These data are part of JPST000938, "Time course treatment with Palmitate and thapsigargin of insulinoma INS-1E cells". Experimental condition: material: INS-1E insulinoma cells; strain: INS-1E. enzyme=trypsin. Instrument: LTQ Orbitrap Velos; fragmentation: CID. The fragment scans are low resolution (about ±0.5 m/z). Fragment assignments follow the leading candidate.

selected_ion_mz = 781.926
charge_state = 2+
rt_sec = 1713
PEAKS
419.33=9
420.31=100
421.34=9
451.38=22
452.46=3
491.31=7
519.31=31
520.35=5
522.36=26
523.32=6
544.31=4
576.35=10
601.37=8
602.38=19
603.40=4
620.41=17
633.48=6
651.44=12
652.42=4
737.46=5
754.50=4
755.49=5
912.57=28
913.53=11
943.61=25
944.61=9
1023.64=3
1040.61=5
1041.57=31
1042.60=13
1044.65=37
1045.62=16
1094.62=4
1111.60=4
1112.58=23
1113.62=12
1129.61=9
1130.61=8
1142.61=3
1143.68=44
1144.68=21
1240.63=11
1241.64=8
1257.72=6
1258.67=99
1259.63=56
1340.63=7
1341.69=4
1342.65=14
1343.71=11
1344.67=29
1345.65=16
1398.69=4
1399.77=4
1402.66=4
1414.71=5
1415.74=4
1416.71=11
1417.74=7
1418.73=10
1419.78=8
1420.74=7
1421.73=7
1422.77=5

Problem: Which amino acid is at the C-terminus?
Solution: Lysine (K).

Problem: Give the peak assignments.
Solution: 420.31 [b1], 1143.68 [y7], 1044.65 [y6], 1041.57 [b6], 519.31 [b2], 912.57 [b5], 522.36 [y2], 943.61 [y5], 1112.58 [b7], 451.38 [y1], 1144.68 [y7 isotope], 602.38 [b3-H2O], 620.41 [b3], 1045.62 [y6 isotope], 1042.60 [b6 isotope], 651.44 [y3], 1113.62 [b7 isotope], 913.53 [b5 isotope], 944.61 [y5 isotope], 421.34 [b1 isotope], 491.31 [a2], 633.48 [y3-H2O], 523.32 [y2 isotope], 520.35 [b2 isotope], 755.49 [a4], 1094.62 [b7-H2O], 652.42 [y3 isotope], 452.46 [y1 isotope], 1023.64 [b6-H2O]

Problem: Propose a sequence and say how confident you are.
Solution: (+304.21)-DVTYEEAK(+304.21)
P(correct): 99%

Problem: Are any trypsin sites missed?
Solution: No, none.

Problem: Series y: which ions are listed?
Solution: y1, y2, y3, y5, y6 and y7.

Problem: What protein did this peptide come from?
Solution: Ras-related protein Rab-14 (Rab14, P61107, Rattus norvegicus), residues 133 to 140.

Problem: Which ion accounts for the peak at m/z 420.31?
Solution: Ion b1 is the peak at m/z 420.31: the first residue (D), charge 1+.